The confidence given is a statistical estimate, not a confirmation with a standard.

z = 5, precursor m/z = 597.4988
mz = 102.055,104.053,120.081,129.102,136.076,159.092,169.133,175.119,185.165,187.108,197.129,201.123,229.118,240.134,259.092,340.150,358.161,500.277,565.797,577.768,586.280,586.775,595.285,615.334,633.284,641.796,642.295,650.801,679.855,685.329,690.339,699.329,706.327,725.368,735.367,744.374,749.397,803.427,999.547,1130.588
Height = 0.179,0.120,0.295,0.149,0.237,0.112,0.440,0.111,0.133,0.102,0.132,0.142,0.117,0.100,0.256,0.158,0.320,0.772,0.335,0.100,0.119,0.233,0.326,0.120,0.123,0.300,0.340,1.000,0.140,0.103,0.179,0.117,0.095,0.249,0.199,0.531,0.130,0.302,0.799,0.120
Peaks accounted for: 102.055 a1, 104.053 imm(M), 136.076 imm(Y), 159.092 imm(W), 169.133 int PV-CO, 175.119 y1, 197.129 int PV, 201.123 int VE-CO, 229.118 int VE, 240.134 b2-H2O, 259.092 int EE, 340.150 int VEE-H2O, 358.161 int VEE, 500.277 y8++, 565.797 y9++, 577.768 b9-H2O++, 586.775 b9++, 615.334 y10++, 641.796 b10-H2O++, 642.295 b10-NH3++, 650.801 b10++, 679.855 y11++, 690.339 y5, 699.329 b11++, 735.367 y12-H2O++, 744.374 y12++, 803.427 y6, 999.547 y8, 1130.588 y9
Putative IDs: {"EKVWAHYEEQPVEEVMPVLEEKER": "90%"}
Modified residues: none
Formula: C133H203N33O43S
Theoretical neutral mass: 2982.4433 Da
Precursor error: +4.8 ppm
Intensity explained: 81%
Cleavages seen: 11 of 23
Precursor neutral mass: 2982.458 Da
Residues whose order the peaks leave open: E1-E9, P17-V18, E20-E23

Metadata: Organism(s): Homo sapiens. Sample details: material: prostate tissue, FFPE radical prostatectomy; extract: whole cell protein extract, FASP digest; method: super-SILAC spike-in, SAX fractionation, Q Exactive. Digestion: trypsin. Frag. method: HCD.